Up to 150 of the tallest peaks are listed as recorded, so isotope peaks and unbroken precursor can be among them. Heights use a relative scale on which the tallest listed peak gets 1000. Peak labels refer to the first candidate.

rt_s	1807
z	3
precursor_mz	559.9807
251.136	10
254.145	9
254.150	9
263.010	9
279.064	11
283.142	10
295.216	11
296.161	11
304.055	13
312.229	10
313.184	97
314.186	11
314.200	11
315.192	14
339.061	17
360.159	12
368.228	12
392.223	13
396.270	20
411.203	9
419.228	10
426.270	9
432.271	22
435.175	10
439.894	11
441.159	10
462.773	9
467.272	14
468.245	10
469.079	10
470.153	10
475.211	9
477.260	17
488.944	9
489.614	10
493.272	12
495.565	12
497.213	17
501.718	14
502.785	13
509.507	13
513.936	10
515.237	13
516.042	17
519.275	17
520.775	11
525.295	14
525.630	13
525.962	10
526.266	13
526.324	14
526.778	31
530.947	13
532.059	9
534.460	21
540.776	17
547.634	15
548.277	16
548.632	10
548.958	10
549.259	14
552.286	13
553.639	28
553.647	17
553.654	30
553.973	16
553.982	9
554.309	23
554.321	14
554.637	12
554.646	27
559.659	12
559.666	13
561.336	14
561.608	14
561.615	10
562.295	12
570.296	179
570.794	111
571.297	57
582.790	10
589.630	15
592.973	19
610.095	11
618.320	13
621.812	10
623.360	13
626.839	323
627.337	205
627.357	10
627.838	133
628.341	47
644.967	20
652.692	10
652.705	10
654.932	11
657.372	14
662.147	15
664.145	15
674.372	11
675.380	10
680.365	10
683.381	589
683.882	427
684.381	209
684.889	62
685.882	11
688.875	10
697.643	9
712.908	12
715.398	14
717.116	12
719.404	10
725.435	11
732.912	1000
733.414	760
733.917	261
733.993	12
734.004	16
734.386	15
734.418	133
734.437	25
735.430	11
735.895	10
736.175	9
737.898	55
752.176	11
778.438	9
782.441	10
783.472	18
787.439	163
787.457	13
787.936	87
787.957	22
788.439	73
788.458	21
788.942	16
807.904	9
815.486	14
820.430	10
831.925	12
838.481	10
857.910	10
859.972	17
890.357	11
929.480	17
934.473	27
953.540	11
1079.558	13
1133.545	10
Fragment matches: 296.16 is b3-NH3; 312.23 is int. VVL; 313.18 is b3; 314.19 is b3 isotope; 314.20 is y2-NH3; 419.23 is y6(2+); 426.27 is b4; 432.27 is y3; 488.94 is y12(3+); 526.78 is y8(2+); 554.31 is precursor-NH3(3+); 554.65 is precursor-NH3(3+) isotope; 570.30 is y9(2+); 570.79 is y9(2+) isotope; 571.30 is y9(2+) 2nd isotope; 618.32 is y10-NH3(2+); 626.84 is y10(2+); 627.34 is y10(2+) isotope; 627.84 is y10(2+) 2nd isotope; 628.34 is y10(2+) 3rd isotope; 657.37 is y5-NH3; 674.37 is y11-H2O(2+); 683.38 is y11(2+); 683.88 is y11(2+) isotope; 684.38 is y11(2+) 2nd isotope; 684.89 is y11(2+) 3rd isotope; 732.91 is y12(2+); 733.41 is y12(2+) isotope; 733.92 is y12(2+) 2nd isotope; 782.44 is y13(2+); 820.43 is y6-NH3; 934.47 is y7-NH3
Putative IDs:
- NVVLLSTNYLETRR: 0.99
Modifications: none
Chemical formula: C73H124N22O23
Mass error: -0.4 ppm
Share of listed intensity explained: 70%
Backbone bonds with an ion: 8 of 13
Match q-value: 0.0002
Species: Mus musculus
Stretches of unproven order: T7-N8, Y9-E11, T12-R14

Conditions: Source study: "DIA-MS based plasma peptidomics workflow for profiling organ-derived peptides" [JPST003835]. The sample analysed here came from Mus musculus. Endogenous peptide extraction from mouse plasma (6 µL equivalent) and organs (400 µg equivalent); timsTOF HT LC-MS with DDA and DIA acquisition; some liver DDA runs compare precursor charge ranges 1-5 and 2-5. The sample: material: cerebellum; extract: endogenous peptide extract. The samples were not digested with a protease. The mass spectrometer was timsTOF HT.